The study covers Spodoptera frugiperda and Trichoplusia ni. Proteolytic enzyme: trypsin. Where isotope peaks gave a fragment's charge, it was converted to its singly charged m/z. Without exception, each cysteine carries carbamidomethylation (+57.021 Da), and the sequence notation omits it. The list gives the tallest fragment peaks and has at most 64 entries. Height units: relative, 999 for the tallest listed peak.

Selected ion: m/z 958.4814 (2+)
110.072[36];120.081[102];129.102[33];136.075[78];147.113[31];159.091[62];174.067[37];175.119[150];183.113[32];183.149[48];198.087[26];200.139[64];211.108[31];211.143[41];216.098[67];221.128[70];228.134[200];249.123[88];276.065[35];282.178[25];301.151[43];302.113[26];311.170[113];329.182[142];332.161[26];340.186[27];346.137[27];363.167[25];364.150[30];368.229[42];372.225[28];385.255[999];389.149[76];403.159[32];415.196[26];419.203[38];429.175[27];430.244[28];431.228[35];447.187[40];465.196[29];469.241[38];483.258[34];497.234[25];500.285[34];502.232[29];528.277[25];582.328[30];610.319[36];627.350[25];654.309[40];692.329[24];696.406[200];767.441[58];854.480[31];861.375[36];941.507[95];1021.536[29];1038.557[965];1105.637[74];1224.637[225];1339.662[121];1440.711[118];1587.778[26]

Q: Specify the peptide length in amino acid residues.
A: 17 residues.

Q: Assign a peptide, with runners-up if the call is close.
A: LNTFTDWPSSAPVDPIR
Estimated confidence: very high

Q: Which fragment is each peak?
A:
m/z 175.119: y1
m/z 385.255: y3
m/z 500.285: y4
m/z 696.406: y6
m/z 767.441: y7
m/z 854.480: y8
m/z 941.507: y9
m/z 1038.557: y10
m/z 1224.637: y11
m/z 1339.662: y12
m/z 1440.711: y13
m/z 1587.778: y14
m/z 228.134: b2
m/z 329.182: b3
m/z 692.329: b6
m/z 368.229: y3-NH3
m/z 483.258: y4-NH3
m/z 582.328: y5-NH3
m/z 1021.536: y10-NH3
m/z 211.108: b2-NH3
m/z 311.170: b3-H2O
m/z 861.375: b7-NH3
m/z 200.139: a2
m/z 183.149: internal PI-CO
m/z 198.087: internal NT-H2O
m/z 211.143: internal PI
m/z 216.098: internal NT
m/z 221.128: internal TF-CO
m/z 249.123: internal TF
m/z 302.113: internal DW
m/z 346.137: internal FTD-H2O
m/z 363.167: internal NTF
m/z 364.150: internal FTD
m/z 403.159: internal TDW
m/z 465.196: internal TFTD
m/z 120.081: imm. F
m/z 159.091: imm. W

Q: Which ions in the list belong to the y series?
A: y1, y3, y4, y6, y7, y8, y9, y10, y11, y12, y13 and y14.

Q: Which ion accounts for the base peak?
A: m/z 385.255 represents y3, namely the last 3 residues (PIR), charge 1+.